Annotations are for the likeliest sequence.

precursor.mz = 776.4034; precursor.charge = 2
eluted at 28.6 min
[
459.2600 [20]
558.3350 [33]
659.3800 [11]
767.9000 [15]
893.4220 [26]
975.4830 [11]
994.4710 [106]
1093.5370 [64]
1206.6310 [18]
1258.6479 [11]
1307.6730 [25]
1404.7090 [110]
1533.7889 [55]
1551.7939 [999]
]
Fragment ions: y(8)+ = 893.4220 | y(9)+ = 994.4710 | y(10)+ = 1093.5370 | y(11)+ = 1206.6310 | y(12)+ = 1307.6730 | y(13)+ = 1404.7090 | b(4)+ = 459.2600 | b(5)+ = 558.3350 | b(6)+ = 659.3800 | b(9)+ = 975.4830 | b(12)-H2O+ = 1258.6479 | precursor-NH3++ = 767.9000 | precursor+ = 1551.7939
Candidate peptides: {"FPTLVTSNDSLTEK": "almost certain"}
Formula: C68H110N16O25 | Monoisotopic mass: 1550.7828 Da | Precursor error: +6.1 ppm | Share of listed intensity explained: 96% | Precursor neutral mass: 1550.792 Da | Order taken from the database: S7-D9, S10-K14

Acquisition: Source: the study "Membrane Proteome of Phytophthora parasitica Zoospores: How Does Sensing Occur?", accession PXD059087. The material is from Phytophthora nicotianae. Conditions of this sample: material: zoospore flagella membrane fraction; time: zoospore stage; medium: V8 liquid medium, then 2% water agar for 7 days, zoospores released in water; extract: membrane-enriched (Mem-PER), SDS-PAGE gel band in-gel tryptic digest. The sample was digested using trypsin. MS used: timsTOF Pro.